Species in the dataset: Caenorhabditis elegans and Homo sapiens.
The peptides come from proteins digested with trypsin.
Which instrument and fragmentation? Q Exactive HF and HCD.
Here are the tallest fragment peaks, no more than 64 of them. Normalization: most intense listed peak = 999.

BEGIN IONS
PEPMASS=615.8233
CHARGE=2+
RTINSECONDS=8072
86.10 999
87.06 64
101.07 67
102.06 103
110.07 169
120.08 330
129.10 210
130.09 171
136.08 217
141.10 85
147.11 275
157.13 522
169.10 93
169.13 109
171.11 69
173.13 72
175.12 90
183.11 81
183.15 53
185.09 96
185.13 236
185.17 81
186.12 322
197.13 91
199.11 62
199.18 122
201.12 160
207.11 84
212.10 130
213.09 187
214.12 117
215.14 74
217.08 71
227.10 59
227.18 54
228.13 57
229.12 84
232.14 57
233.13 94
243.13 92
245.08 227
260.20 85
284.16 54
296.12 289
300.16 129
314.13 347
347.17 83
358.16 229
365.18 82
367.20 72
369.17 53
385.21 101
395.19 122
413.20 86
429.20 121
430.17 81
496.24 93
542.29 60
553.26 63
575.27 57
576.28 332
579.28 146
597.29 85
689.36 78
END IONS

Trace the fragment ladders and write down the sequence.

For the precursor at m/z 615.8233 in charge state 2+, the neutral mass is 1229.632 Da.

y series | from C-terminus | start H2O + H+ (19.018):
y1 147.11: +128.09 = K
y ion 365.18: +218.07 = a gap (could be A + M(+15.99), or M + S, in either order)
y ion 576.28: +211.10 = a gap (could be N + P, in either order)
y ion 689.36: +113.08 = L/I
Delta (MH+ - last y): 541.28 = a gap, left open

b-ion series, N-terminus onward, starting at 1.007 (a proton):
b2 185.13: +184.12 = a gap (could be A + L/I, in either order)
b3 300.16: +115.03 = D
b4 429.20: +129.04 = E
b5 542.29: +113.09 = L/I

So far the sequence reads (184.12 Da)DELL(211.10 Da)(218.07 Da)K, with masses in place of the unread parts. Any L could be I.

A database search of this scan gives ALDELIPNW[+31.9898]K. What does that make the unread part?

The gap of 184.12 is AL, calculated 184.121.
The gap of 211.10 is PN, calculated 211.096.
The gap of 218.07 is W[+31.9898], calculated 218.069.
Its calculated mass is 1229.629 Da, and the precursor gives 1229.632.

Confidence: very likely
Fragment ions: 86.10: Imm-L/I; 87.06: Imm-N; 102.06: Imm-E; 129.10: y1-H2O; 130.09: y1-NH3; 147.11: y1; 157.13: a2; 185.13: b2; 300.16: b3; 347.17: y2-H2O; 358.16: int. LDE; 365.18: y2; 429.20: b4; 542.29: b5; 576.28: y4; 689.36: y5